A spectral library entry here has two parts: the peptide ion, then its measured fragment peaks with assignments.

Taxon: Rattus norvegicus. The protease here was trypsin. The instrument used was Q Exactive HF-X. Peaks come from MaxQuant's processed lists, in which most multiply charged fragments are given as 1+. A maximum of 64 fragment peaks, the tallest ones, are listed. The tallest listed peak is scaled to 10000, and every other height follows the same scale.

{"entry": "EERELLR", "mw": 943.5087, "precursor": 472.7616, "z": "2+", "msms": [[102.06,1700,"a1"],[110.07,2275],[112.09,1204],[115.09,883],[116.07,573],[120.08,602],[127.40,437],[129.10,3054],[130.09,1231],[133.04,620],[136.08,1082],[143.12,571],[144.96,523],[147.11,2216],[156.12,912],[158.09,2073,"y1-NH3"],[173.13,1177],[175.12,10000,"y1"],[183.12,531],[185.09,544],[199.18,738],[201.12,1119],[207.11,849],[209.10,582],[210.65,814],[213.09,819],[215.14,553],[231.10,1023,"a2"],[236.99,559],[241.08,976,"b2-H2O"],[255.10,530],[260.20,524],[270.18,628],[271.18,1521,"y2-NH3"],[288.20,1410,"y2"],[342.22,608],[360.20,679],[401.29,1128,"y3"],[411.84,575],[509.20,565],[510.18,754],[512.32,609,"y4-H2O"],[530.33,1939,"y4"],[544.23,637,"b4"],[639.32,646,"b5-H2O"],[654.36,497],[657.31,1235,"b5"],[669.40,860,"y5-NH3"],[686.43,2157,"y5"],[698.39,954],[742.40,1037],[746.38,1485],[770.43,1116],[792.96,575],[798.47,577],[815.46,3448,"y6"],[926.50,3803]]}
Match confidence: high

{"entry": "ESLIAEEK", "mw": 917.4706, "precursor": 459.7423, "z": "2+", "msms": [[101.07,1840],[102.06,5429,"a1"],[104.05,3007],[110.07,8056],[120.08,5117],[129.07,2065],[129.10,10000,"y1-H2O"],[130.09,6359,"y1-NH3"],[136.08,6965],[141.10,3011],[143.08,4577],[147.11,9670,"y1"],[158.09,1711],[159.11,1668],[167.08,5942],[169.10,2083],[169.13,3419],[171.08,2116],[173.09,2269],[173.13,3536],[175.12,8908],[183.11,6887],[185.09,2451],[186.09,1566],[186.12,1636],[187.14,2053],[189.09,1678,"a2"],[191.08,4007],[197.13,3659],[199.18,2683],[201.09,2834],[201.12,3773],[204.13,2095],[215.14,1701],[219.08,2497],[240.14,1833],[251.10,8212],[258.15,6227,"y2-H2O"],[260.20,1896],[261.16,1704],[266.16,1944],[271.18,1506],[276.16,4940,"y2"],[284.16,3866],[381.23,1711],[387.19,3176,"y3-H2O"],[405.20,1831,"y3"],[425.22,1552],[432.25,1839],[476.24,9880,"y4"],[480.27,1608],[498.28,1726],[513.28,1518],[535.26,1747],[589.32,4442,"y5"],[591.30,1912],[611.34,2185],[639.31,1992],[648.34,1487],[650.33,2716],[676.35,2939],[702.40,1617,"y6"],[749.39,2527],[763.42,2705]]}
Match confidence: high